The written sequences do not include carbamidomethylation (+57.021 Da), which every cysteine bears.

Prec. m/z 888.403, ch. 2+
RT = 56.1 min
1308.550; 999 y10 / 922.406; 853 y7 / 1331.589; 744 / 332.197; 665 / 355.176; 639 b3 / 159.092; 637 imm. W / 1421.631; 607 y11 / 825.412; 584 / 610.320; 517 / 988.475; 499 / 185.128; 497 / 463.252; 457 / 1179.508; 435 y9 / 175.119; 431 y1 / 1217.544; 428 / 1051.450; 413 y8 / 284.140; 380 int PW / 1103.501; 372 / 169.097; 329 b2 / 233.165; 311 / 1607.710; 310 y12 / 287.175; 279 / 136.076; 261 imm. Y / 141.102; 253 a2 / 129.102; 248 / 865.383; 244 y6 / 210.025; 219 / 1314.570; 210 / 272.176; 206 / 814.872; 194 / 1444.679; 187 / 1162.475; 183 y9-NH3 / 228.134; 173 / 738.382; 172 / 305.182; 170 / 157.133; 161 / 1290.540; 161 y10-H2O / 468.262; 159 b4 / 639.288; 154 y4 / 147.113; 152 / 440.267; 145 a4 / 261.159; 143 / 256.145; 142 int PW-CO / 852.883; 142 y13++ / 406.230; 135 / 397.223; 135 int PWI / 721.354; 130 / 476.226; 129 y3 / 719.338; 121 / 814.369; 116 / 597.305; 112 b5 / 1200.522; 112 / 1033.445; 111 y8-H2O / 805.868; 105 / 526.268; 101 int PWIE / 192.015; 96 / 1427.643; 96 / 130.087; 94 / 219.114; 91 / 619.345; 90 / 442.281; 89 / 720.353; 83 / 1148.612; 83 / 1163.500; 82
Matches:
  APWIEQEGPEYWDR: near certain, 99%
Modified residues: none
Calculated mass: 1774.7951 Da
Bonds covered: 11 of 13
From protein: HLA class I histocompatibility antigen, B alpha chain (HLA-B, P01889)
Position in protein: 73-86
Order not fixed by the main ion series: P9-E10, W12-D13

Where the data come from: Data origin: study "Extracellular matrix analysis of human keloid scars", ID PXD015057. Species sampled: Homo sapiens. Conditions of this sample: material: dermis (de-epithelialized skin); extract: 0.5 M sodium chloride (loosely bound ECM fraction). The protease here was trypsin. Acquired on Q Exactive.